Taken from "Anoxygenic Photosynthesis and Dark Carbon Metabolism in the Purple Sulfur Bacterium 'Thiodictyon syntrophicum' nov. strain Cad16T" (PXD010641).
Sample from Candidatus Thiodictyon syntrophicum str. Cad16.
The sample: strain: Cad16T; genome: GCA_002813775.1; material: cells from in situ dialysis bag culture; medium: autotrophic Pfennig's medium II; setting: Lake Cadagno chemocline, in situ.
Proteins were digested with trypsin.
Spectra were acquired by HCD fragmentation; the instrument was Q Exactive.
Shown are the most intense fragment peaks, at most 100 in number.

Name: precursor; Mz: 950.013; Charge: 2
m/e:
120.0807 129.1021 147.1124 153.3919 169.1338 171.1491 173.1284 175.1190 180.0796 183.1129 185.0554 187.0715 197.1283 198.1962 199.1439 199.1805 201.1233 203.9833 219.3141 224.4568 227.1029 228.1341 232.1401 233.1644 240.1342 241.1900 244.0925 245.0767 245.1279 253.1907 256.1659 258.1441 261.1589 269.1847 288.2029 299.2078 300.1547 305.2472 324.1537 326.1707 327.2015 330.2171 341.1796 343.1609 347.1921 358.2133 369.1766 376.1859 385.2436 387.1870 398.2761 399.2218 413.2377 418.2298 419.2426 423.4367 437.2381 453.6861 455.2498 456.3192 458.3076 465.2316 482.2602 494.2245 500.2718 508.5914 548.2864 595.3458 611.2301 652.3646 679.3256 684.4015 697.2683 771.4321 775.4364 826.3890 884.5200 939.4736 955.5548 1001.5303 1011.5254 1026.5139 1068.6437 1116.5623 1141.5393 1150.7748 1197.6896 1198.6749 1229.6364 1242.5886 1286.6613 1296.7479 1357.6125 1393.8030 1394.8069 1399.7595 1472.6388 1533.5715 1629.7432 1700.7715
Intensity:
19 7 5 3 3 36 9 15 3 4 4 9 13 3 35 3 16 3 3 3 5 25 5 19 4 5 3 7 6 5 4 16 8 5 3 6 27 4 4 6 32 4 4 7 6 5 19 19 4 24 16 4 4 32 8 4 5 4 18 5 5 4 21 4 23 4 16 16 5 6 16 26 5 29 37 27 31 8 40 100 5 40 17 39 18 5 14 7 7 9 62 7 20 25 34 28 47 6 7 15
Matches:
* SLGELLGLDPEPFIAAEK (confidence 0.99)
Modifications: none; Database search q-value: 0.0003; Taxon: Candidatus Thiodictyon; Precursor neutral mass: 1898.011 Da
Annotation:
147.1124 y1+
347.1921 y3+
418.2298 y4+
775.4364 y7+
1001.5303 y9+
1116.5623 y10+
1229.6364 y11+
1286.6613 y12+
201.1233 b2+
258.1441 b3+
387.1870 b4+
500.2718 b5+
129.1021 y1-H2O+
183.1129 b2-H2O+
240.1342 b3-H2O+
369.1766 b4-H2O+
482.2602 b5-H2O+
595.3458 b6-H2O+
652.3646 b7-H2O+
173.1284 a2+
256.1659 internal IAA
300.1547 internal LGE
324.1537 internal PEP
326.1707 internal LDP
358.2133 internal PFI
399.2218 internal LGLD
413.2377 internal LGEL
120.0807 immonium F